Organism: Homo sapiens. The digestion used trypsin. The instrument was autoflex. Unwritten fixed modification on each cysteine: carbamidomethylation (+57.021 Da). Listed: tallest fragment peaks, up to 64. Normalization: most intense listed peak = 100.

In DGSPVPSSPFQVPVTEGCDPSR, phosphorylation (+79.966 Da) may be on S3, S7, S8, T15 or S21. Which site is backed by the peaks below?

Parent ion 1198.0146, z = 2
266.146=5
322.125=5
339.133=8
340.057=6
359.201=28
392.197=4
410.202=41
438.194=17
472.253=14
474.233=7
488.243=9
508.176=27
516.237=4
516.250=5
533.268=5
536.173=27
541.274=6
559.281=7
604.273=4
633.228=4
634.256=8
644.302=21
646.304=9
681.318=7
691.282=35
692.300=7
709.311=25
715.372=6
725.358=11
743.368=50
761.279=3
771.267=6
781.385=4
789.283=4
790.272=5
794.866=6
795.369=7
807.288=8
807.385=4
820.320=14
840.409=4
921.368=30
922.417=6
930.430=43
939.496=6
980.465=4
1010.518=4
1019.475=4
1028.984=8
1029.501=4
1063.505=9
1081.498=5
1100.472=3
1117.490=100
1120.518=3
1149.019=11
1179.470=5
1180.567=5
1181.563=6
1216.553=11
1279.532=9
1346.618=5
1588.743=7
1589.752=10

The modification is on S3: DGS(+79.97)PVPSSPFQVPVTEGCDPSR. Ion(s) b3+ at 340.057, b5+ at 536.173 and y17++ at 930.430: match for S3, no match for S7. S3 accounts for b3+ at 340.057, b5+ at 536.173 and y17++ at 930.430, which S8 cannot do. The observation of y8+ at 921.368, y17++ at 930.430 and y10+ at 1117.490 is consistent with S3 and inconsistent with T15.

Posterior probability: 99%
Peak assignments: 339.133 (b4-H3PO4+) | 340.057 (b3+) | 359.201 (y3+) | 438.194 (b5-H3PO4+) | 472.253 (int(PFQV)) | 474.233 (y4+) | 508.176 (a5+) | 536.173 (b5+) | 633.228 (b6+) | 634.256 (y5+) | 644.302 (int(PSSPFQ)) | 691.282 (y6+) | 709.311 (b8-H3PO4+) | 789.283 (b8-H2O+) | 794.866 (y14++) | 795.369 (y14++ 13C) | 807.288 (b8+) | 820.320 (y7+) | 921.368 (y8+) | 930.430 (y17++) | 1019.475 (y19-H2O++) | 1081.498 (b11-H3PO4+) | 1100.472 (y10-NH3+) | 1117.490 (y10+) | 1149.019 (precursor-H3PO4++) | 1179.470 (b11+) | 1180.567 (b12-H3PO4+) | 1181.563 (b12-H3PO4+ 13C) | 1216.553 (y11+) | 1588.743 (y14+) | 1589.752 (y14+ 13C)